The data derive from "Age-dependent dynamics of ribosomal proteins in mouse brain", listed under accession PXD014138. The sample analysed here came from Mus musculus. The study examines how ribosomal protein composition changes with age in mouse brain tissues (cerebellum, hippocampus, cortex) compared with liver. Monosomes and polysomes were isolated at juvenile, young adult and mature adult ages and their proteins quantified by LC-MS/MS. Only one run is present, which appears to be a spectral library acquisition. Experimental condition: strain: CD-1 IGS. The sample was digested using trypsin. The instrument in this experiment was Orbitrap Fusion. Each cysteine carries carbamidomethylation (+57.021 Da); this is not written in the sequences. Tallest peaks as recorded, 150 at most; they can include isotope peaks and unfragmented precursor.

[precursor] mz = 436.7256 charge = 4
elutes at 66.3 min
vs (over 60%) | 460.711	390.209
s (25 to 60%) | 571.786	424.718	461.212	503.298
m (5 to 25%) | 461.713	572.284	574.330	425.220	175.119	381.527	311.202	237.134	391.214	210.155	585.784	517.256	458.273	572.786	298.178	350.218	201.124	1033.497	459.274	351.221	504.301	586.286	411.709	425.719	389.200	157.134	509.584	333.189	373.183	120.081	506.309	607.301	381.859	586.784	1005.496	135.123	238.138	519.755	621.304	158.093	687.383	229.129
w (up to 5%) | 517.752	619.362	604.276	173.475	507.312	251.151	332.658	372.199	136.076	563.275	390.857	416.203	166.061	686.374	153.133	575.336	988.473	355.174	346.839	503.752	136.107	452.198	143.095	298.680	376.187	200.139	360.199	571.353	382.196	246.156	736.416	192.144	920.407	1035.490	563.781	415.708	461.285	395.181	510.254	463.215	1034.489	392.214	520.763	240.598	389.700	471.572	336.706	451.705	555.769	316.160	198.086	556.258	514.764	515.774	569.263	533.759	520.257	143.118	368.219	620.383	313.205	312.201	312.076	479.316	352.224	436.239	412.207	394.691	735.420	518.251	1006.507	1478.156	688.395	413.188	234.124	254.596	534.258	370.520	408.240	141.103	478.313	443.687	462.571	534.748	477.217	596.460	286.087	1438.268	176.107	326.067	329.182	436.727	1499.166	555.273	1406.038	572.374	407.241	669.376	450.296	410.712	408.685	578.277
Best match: NLNQALLDLHALGSAR plus a calcium ion in place of two protons (+37.947 Da), site not determined (90%)
Annotated peaks:
  390.21 y4
  503.30 y5
  574.33 y6
  175.12 y1
  391.21 y4 M+1
  585.78 b10^2
  1033.50 b9
  504.30 y5 M+1
  586.29 b10^2 M+1
  333.19 y3
  373.18 y4-NH3
  586.78 b10^2 M+2
  621.30 b11^2
  158.09 y1-NH3
  229.13 y2-NH3
  372.20 y4-H2O
  575.34 y6 M+1
  200.14 a2
  246.16 y2
  920.41 b8
  392.21 y4 M+2
  316.16 y3-NH3
  329.18 internal ALGS
  436.73 p^4